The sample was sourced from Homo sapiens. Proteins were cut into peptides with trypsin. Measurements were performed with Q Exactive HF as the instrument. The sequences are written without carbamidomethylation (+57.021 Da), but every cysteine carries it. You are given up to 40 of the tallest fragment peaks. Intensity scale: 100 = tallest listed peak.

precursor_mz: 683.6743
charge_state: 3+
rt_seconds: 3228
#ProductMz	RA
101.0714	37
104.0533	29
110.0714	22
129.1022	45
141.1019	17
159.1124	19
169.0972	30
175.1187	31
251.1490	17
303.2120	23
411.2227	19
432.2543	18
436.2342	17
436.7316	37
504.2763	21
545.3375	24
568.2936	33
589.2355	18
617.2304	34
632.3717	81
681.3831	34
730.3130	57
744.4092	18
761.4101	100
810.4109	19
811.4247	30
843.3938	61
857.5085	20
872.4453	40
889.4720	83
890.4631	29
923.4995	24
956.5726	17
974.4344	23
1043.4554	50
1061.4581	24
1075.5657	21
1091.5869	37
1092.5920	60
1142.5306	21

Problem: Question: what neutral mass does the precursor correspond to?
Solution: A neutral mass of 2048.001 Da follows from (m/z − 1.00728) × 3.

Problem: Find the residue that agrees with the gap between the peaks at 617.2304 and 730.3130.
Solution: With a residue mass of 113.0841, leucine or isoleucine (L/I) matches the gap of 113.0826.

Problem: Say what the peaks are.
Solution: 303.2120 [y2], 432.2543 [y3], 545.3375 [y4], 632.3717 [y5], 761.4101 [y6], 889.4720 [y7], 1075.5657 [y9], 617.2304 [b5], 730.3130 [b6], 843.3938 [b7], 974.4344 [b8], 1061.4581 [b9], 129.1022 [y1-H2O], 872.4453 [y7-NH3], 436.2342 [y7-H2O²⁺], 1043.4554 [b9-H2O], 1142.5306 [b10-H2O], 589.2355 [a5], 251.1490 [HL internal], 101.0714 [Q immonium], 104.0533 [M immonium], 110.0714 [H immonium]

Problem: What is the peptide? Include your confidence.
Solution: DSNYHLLMSVQESLERK
Match confidence: very strong, 99%
Other contenders: n/a
Likely co-fragmented peptide: KISSIQSIVPALEIANAHR (3+), giving 175.1187 [y1], 568.2936 [y5], 857.5085 [b8], 923.4995 [y8], 956.5726 [b9], 1091.5869 [y10]